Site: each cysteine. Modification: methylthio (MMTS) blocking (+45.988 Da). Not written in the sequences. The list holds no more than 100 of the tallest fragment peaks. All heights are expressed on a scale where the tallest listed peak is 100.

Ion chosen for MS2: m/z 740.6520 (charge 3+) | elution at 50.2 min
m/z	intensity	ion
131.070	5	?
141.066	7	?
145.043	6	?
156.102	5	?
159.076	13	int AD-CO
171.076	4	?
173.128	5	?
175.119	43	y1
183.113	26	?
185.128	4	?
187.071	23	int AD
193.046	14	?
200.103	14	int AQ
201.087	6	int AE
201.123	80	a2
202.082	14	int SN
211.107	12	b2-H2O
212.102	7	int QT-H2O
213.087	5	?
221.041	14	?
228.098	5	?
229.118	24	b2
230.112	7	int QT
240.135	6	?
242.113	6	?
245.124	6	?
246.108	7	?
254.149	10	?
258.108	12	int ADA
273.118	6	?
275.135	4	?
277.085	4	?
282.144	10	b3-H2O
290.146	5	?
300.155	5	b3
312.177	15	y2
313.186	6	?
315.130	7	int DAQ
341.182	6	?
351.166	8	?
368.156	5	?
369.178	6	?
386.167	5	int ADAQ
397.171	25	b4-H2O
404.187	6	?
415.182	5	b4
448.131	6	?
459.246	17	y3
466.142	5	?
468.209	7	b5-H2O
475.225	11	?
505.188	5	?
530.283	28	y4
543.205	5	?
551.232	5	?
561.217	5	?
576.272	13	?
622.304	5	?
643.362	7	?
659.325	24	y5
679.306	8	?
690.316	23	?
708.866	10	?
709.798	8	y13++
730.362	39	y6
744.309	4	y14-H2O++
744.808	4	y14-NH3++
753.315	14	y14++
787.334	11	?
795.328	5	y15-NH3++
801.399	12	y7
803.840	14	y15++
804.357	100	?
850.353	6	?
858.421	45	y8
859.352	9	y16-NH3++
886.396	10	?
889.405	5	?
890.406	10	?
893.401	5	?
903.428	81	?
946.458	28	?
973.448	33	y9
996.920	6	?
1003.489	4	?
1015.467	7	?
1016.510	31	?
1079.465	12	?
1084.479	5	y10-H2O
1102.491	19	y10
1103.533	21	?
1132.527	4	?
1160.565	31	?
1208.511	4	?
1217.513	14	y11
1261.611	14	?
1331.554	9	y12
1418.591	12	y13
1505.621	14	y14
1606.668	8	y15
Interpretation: EVADAQTSSNDEDGAAEAFHR
Estimated confidence: confident, 99%
Runners-up: none in contention
Modifications: none
Calculated mass: 2218.9363 Da
Backbone bonds with an ion: 18 of 20
Observed mass: 2218.934 Da
Order not shown by the fragments: E1-V2, A5-Q6

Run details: The sample derives from Marchantia polymorpha. Digestion of the proteins employed trypsin. For these measurements the instrument was Orbitrap Exploris 480 and fragmentation was done by HCD.